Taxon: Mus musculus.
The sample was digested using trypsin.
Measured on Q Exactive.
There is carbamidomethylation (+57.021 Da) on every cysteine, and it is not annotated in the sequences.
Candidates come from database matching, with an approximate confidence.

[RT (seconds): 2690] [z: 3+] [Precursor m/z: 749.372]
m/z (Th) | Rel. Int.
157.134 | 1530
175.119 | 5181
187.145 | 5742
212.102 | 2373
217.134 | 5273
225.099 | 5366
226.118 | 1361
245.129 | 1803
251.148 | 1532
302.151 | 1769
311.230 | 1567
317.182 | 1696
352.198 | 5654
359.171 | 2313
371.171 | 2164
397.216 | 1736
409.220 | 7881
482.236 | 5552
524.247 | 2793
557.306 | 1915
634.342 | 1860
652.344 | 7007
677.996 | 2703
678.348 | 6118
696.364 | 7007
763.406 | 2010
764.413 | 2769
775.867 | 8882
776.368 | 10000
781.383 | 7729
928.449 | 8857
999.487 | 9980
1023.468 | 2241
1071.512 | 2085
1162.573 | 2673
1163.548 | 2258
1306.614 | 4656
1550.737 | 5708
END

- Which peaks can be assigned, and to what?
  175.119,y1
187.145,a2
225.099,internal-HS
245.129,y2-NH3
302.151,internal-PFG
352.198,b3
397.216,b8^2
409.220,y3
524.247,y4
634.342,y5-H2O
652.344,y5
678.348,b7-H2O
696.364,b7
775.867,y13^2
776.368,y13^2 M+1
781.383,y6
928.449,y7
999.487,y8
1162.573,y9
1306.614,y11
1550.737,y13

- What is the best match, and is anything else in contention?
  {"TLHSSGLPFGSYAFEKDFSR": "high"}

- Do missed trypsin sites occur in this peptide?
  missed=1; after K16.

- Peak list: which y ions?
  y1, y3, y4, y5, y6, y7, y8, y9, y11 and y13.

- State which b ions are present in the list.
  b3, b7 and b8.